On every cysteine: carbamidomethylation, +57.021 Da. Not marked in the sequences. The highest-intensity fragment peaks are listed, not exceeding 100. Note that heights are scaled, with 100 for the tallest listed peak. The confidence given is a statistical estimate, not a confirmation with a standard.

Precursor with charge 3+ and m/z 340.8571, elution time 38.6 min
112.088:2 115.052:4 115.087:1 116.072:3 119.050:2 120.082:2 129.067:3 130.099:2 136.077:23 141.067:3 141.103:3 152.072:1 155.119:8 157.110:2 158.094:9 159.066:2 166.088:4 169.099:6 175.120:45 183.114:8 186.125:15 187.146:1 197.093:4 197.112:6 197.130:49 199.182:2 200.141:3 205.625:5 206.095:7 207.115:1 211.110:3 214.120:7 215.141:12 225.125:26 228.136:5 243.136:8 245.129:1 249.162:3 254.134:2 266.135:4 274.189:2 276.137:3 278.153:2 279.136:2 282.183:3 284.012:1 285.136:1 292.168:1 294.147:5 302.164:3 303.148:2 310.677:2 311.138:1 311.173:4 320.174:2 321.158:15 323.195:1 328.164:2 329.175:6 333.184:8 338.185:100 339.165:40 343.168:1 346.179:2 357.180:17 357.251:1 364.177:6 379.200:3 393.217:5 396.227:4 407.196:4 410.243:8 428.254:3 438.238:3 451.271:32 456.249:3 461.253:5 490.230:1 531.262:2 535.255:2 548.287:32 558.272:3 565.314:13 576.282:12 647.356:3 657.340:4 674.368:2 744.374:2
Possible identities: {"ELNVNIYR": "almost certain"}
Modified residues: none; Calculated mass: 1019.5400 Da; Precursor mass error: +9.3 ppm; Protein match: 5-hydroxytryptamine receptor 2C (HTR2C, P28335); Protein positions: 410-417
What each peak is: imm. R-17 112.088; imm. Y 136.077; y1-18 157.110; y1-17 158.094; y1 175.120; internal-NV-28 186.125; internal-LN-28 200.141; internal-NV 214.120; a2 215.141; b2-18 225.125; internal-LN 228.136; b2 243.136; y2-18 320.174; y2-17 321.158; internal-NVN 328.164; y2 338.185; b3-18 339.165; b3 357.180; a4 428.254; b4-18 438.238; y3 451.271; b4 456.249; y4-17 548.287; y4 565.314; y5-17 647.356

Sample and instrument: Derived from Homo sapiens. Enzyme: trypsin. The experiment used HCD for fragmentation.